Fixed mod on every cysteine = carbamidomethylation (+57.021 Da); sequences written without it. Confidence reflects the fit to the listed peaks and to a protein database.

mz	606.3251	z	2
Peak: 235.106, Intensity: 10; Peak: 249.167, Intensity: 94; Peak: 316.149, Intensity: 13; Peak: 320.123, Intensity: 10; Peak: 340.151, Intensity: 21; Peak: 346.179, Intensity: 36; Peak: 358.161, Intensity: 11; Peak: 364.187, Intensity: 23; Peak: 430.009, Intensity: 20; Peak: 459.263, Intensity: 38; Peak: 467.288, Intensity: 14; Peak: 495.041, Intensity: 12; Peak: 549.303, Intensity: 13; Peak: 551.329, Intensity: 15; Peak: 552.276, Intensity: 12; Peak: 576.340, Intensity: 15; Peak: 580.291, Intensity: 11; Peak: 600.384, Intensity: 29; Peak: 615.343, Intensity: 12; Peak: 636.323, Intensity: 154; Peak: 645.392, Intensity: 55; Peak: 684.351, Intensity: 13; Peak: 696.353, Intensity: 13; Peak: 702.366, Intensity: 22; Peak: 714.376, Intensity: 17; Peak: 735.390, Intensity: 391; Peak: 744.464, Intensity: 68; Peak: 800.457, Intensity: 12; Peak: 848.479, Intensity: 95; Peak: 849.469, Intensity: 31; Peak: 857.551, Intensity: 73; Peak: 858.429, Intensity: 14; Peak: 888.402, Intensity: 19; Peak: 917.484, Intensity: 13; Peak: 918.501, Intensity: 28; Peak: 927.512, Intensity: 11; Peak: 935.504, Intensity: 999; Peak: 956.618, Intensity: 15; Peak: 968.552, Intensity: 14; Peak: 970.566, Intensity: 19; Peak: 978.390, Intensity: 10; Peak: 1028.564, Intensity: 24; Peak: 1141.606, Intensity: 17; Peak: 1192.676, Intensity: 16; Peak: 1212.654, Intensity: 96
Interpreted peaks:
- 636.323: y6
- 735.390: y7
- 848.479: y8
- 935.504: y9
- 364.187: b3
- 576.340: b5
- 346.179: b3-18
- 459.263: b4-18
- 316.149: SLD internal
First choice: YISIVSSLDSK
Confidence in the match: probable
Alternative assignments: none in contention
Modifications: none
Elemental formula: C54H90N12O19
Calculated mass: 1210.6445 Da
Error: -7.3 ppm
Explained intensity: 67%
Cleavages seen: 4 of 10
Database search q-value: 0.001
Measured neutral mass: 1210.636 Da

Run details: The origin of the sample is Phytophthora nicotianae. Conditions of this sample: material: zoospore cell body membrane fraction; time: zoospore stage; medium: V8 liquid medium, then 2% water agar for 7 days, zoospores released in water; extract: membrane-enriched (Mem-PER), SDS-PAGE gel band in-gel tryptic digest. Protease used: trypsin. Data were collected on timsTOF Pro.